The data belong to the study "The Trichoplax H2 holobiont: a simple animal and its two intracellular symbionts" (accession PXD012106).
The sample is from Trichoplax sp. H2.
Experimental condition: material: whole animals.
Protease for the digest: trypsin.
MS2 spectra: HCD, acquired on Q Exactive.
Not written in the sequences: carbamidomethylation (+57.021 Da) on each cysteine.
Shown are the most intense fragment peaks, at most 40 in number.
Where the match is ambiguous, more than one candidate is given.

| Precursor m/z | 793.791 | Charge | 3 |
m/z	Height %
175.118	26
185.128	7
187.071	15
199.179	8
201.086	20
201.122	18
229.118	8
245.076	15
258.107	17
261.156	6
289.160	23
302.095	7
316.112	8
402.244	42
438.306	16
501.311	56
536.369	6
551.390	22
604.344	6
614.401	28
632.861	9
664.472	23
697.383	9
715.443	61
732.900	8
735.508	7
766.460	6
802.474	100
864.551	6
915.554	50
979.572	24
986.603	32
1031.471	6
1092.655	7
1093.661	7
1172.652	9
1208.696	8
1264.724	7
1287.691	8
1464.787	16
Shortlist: {"KPLVIIAEDIDGEALSTLVLNR": "99%"}
Mods: none; Molecular formula: C106H183N27O34; Theoretical neutral mass: 2378.3421 Da; Explained intensity: 95%; Source protein: Heat shock protein 60 (TRIADDRAFT_54071, B3RR11); Neutral mass: 2378.351 Da; Residues the ladder does not order: K1-V4
Annotated peaks: 802.474 y7; 715.443 y6; 501.311 y4; 915.554 y8; 402.244 y3; 986.603 y9; 614.401 y5; 175.118 y1; 979.572 b9; 289.160 y2; 664.472 b6; 551.390 b5; 201.086 int. AE; 201.122 int. LS; 258.107 int. GEA; 438.306 b4; 1464.787 b14; 187.071 int. GE; 245.076 int. ED; 697.383 b13^2; 1172.652 y11; 632.861 b12^2; 229.118 int. DI; 1287.691 y12; 732.900 b14^2; 316.112 int. AED; 185.128 int. IA; 1093.661 b10+i; 1092.655 b10; 302.095 int. DGE; 735.508 b7; 1264.724 b12; 604.344 b11^2; 864.551 b8